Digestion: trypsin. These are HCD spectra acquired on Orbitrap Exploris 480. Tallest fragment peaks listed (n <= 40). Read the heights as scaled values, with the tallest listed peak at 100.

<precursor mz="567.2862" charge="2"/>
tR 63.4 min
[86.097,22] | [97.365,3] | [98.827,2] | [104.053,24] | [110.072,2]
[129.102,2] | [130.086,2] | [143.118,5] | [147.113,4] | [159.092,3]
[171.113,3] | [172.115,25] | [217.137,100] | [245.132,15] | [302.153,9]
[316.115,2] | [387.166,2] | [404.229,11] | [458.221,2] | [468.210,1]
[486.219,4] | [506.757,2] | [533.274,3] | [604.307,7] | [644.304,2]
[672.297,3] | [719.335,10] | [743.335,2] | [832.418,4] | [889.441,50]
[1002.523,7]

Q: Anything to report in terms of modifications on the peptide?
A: No modification to report.

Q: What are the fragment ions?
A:
- 147.113: y1
- 404.229: y3
- 533.274: y4
- 604.307: y5
- 719.335: y6
- 832.418: y7
- 889.441: y8
- 1002.523: y9
- 245.132: b2
- 302.153: b3
- 129.102: y1-H2O
- 130.086: y1-NH3
- 217.137: a2
- 143.118: int. IG-CO
- 171.113: int. IG
- 316.115: int. DAE
- 387.166: int. AEW
- 86.097: imm(L/I)
- 104.053: imm(M)
- 159.092: imm(W)

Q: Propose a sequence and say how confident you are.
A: {"MIGLDAEWAK": "99%"}

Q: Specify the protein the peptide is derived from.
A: L-aspartate-binding protein / L-glutamate-binding protein / L-glutamine-binding protein / L-asparagine-binding protein (Pden_0793, A1B061), residues 287 to 296.

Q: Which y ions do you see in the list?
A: y1, y3, y4, y5, y6, y7, y8 and y9.